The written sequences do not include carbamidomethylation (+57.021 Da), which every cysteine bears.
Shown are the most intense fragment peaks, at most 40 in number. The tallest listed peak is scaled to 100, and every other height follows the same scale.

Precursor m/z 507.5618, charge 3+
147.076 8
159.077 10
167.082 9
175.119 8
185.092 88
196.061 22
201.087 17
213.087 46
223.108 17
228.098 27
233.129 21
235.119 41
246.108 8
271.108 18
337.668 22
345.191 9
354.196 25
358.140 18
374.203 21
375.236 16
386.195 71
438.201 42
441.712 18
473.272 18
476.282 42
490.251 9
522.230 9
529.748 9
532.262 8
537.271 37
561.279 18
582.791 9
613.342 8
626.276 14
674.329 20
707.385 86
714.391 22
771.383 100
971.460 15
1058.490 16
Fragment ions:
438.20 → y4+
537.27 → y5+
674.33 → y6+
337.67 → y6++
771.38 → y7+
386.20 → y7++
971.46 → y9+
1058.49 → y10+
529.75 → y10++
213.09 → b2+
374.20 → y4-CH4SO+
473.27 → y5-CH4SO+
707.39 → y7-CH4SO+
354.20 → y7-CH4SO++
441.71 → y8-H2O++
358.14 → b3-H2O+
185.09 → a2+
159.08 → SA internal
201.09 → AE internal
228.10 → SSA-H2O internal
235.12 → PH internal
246.11 → SSA internal
Best match: DPYSSAEPHVSGM(+15.99)K (99%)
PTMs: oxidation on M13 | Calculated mass: 1519.6613 Da | Bonds covered: 7 of 13 | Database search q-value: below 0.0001 | Protein match: Transcription intermediary factor 1-beta (Trim28, Q62318) | Location: 456-469 | Species: Mus musculus

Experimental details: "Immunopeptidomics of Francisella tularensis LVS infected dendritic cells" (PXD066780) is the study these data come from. The study identifies MHC class II peptides from Francisella tularensis presented by mouse bone marrow-derived dendritic cells infected with the LVS strain or its dsbA deletion mutant, with lipopolysaccharide-stimulated uninfected cells as controls. It also compares the proteomes of in vitro cultured LVS and LVS dsbA mutant bacteria by label-free quantitation. Protease treatment was omitted before the peptides were measured. Run on Q Exactive.